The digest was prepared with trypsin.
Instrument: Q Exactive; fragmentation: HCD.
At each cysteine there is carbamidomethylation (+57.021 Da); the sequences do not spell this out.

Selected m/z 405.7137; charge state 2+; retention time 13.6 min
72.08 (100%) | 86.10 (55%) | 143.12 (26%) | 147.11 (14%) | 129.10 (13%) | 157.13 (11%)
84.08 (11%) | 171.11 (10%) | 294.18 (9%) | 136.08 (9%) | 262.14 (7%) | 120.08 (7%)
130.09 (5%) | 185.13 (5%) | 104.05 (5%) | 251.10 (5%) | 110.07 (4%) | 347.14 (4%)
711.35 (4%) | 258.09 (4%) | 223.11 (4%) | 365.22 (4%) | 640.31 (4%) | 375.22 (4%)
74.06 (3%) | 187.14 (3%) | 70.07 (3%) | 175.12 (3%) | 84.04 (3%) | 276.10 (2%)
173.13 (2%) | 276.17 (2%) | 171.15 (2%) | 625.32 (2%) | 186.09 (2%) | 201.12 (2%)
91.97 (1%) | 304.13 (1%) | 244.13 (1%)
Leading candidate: VAGSMAFK, very strong, 99%
Modifications: none | Molecular formula: C36H59N9O10S | Mass error: +2.8 ppm | Intensity explained: 63% | Cleavages seen: 5 of 7 | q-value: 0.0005
Fragment annotation: 72.08 -> immonium V, 84.08 -> immonium K-NH3, 104.05 -> immonium M, 120.08 -> immonium F, 129.10 -> y1-H2O, 130.09 -> y1-NH3, 143.12 -> a2, 147.11 -> y1, 171.11 -> b2, 258.09 -> internal-GSM-H2O, 276.10 -> internal-GSM, 276.17 -> y2-H2O, 294.18 -> y2, 347.14 -> internal-AGSM, 365.22 -> y3, 640.31 -> y6, 711.35 -> y7